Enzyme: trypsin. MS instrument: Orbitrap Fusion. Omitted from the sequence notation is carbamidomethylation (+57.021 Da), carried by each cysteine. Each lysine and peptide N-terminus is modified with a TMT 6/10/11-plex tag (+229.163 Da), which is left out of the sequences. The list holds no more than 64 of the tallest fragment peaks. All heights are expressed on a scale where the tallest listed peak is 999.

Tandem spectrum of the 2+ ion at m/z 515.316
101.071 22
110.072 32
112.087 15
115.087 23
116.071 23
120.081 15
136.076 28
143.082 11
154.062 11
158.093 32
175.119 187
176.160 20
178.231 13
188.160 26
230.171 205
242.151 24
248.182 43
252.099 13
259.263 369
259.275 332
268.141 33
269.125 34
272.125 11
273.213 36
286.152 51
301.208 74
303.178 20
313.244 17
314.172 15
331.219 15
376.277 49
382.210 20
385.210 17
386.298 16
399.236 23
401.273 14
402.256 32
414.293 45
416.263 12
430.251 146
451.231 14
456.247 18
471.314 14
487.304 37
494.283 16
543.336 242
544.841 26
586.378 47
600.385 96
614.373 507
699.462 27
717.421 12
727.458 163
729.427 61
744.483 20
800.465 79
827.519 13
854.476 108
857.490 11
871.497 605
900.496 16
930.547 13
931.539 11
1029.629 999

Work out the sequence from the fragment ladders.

Precursor m/z = 515.316, charge = 2+, neutral mass = 1028.617 Da.

Here is the y series, read from the C-terminus and starting from water plus a proton (19.018):
y1 175.119: +156.101 = R
y2 303.178: +128.059 = Q
y3 416.263: +113.085 = L/I
y4 487.304: +71.041 = A
y5 600.385: +113.081 = L/I
y6 729.427: +129.042 = E
Remainder from the last y ion to MH+: 300.20 = A with the terminal +229.16

b series, read from the N-terminus, beginning at a proton (1.007):
b1 301.208: +300.201 = A with the terminal +229.16
b2 430.251: +129.043 = E
b3 543.336: +113.085 = L/I
b4 614.373: +71.037 = A
b5 727.458: +113.085 = L/I
MH+ - H2O - last b ion: 284.16 = a gap, perhaps Q + R

This spectrum was matched to AELALQR, which has a computed mass of 1028.618 Da. Note that the steps do not separate L from I.

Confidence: secure
Peak labels: precursor at 1029.63 | b4 at 614.37 | b3 at 543.34 | whole tag at 230.17 | y1 at 175.12 | b5 at 727.46 | b2 at 430.25 | y5 at 600.39 | b1 at 301.21 | y6 at 729.43 | y2-NH3 at 286.15 | a4 at 586.38 | y4 at 487.30 | a1 at 273.21 | y1-NH3 at 158.09 | a2 at 402.26 | a5 at 699.46 | y3-NH3 at 399.24 | imm(Q) at 101.07 | y2 at 303.18 | internal-ELA at 314.17 | imm(R-NH3) at 112.09 | y3 at 416.26